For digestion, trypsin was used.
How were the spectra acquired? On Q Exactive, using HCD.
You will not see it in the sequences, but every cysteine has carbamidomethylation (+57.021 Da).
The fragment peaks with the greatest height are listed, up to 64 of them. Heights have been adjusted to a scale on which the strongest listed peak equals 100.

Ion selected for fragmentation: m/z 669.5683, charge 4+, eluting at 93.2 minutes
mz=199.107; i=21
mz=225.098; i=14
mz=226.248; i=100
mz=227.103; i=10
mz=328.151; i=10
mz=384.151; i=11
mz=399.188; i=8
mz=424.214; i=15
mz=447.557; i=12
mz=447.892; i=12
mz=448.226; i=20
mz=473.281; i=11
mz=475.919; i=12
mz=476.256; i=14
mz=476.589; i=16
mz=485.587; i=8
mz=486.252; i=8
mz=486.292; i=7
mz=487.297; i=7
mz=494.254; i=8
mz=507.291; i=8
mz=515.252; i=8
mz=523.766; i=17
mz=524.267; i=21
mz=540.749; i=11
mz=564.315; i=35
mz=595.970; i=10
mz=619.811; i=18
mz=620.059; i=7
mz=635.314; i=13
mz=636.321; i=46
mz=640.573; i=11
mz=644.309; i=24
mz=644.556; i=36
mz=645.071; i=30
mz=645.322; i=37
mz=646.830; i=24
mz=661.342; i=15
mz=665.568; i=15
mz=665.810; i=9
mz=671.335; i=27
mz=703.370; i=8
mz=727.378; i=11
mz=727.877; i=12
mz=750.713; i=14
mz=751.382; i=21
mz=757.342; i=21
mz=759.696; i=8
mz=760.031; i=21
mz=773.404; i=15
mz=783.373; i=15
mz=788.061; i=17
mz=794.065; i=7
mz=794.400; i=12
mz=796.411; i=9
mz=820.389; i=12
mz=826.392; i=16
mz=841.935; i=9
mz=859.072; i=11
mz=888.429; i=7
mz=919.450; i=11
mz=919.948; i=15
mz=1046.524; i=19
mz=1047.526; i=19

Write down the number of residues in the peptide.
Peptide length = 25 residues.

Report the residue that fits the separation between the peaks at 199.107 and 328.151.
A residue mass of 129.043, that of glutamate (E), matches the observed gap of 129.044.

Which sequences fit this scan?
TPEAGAS(+79.97)PVGHWIPAHVDHYGLGAR
Posterior probability: 99%

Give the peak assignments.
p-H3PO4⁴⁺ iso1	645.322
y24⁴⁺ iso1	644.556
p-H3PO4⁴⁺	645.071
y12²⁺	646.830
y24⁴⁺	644.309
b2	199.107
y21³⁺ iso1	760.031
y23³⁺	826.392
y7	773.404
y18³⁺	661.342
y22³⁺	783.373
y5	473.281
b3	328.151
y16³⁺	595.970
y14²⁺	796.411
y21³⁺	759.696
y13²⁺	703.370
y9²⁺	494.254
b4	399.188
y8	888.429